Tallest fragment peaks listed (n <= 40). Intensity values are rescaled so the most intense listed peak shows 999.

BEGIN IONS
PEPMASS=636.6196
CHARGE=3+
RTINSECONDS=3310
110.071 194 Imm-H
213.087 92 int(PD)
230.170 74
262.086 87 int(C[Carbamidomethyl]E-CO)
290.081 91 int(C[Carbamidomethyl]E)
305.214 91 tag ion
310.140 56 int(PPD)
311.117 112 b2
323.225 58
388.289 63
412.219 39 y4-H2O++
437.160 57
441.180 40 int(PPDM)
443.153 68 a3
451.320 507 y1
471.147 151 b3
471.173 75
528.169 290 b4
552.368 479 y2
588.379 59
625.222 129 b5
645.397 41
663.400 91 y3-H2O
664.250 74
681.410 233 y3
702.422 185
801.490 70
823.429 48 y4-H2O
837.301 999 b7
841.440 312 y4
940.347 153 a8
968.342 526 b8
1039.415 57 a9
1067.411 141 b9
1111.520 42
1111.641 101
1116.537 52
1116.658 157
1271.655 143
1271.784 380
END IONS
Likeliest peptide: [Acetyl]-MHC[Carbamidomethyl]GPPDMVC[Carbamidomethyl]ETK[TMTpro]
Estimated confidence: 0.99
Alternative assignments: nothing close
Mods: acetylation on the N-terminus, carbamidomethylation on C3, carbamidomethylation on C10 and a TMTpro tag on K13
Elemental formula: C72[13C]7H127N19[15N]2O25S4
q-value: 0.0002
Protein: N-acetylaspartate synthetase (Nat8l, D3ZVU9)
Position in protein: 1-13
Stretches of unproven order: M1-H2, P6-D7

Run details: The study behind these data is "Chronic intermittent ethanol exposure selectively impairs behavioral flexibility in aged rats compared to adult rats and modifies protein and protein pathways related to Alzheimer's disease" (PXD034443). Species of origin: Rattus norvegicus. The sample: material: hippocampus; time: young adult (8 weeks old at start); tmt mix: ethanol gavage and water gavage rats; fraction: 11. The digesting enzyme was trypsin. The instrument in this experiment was Q Exactive HF.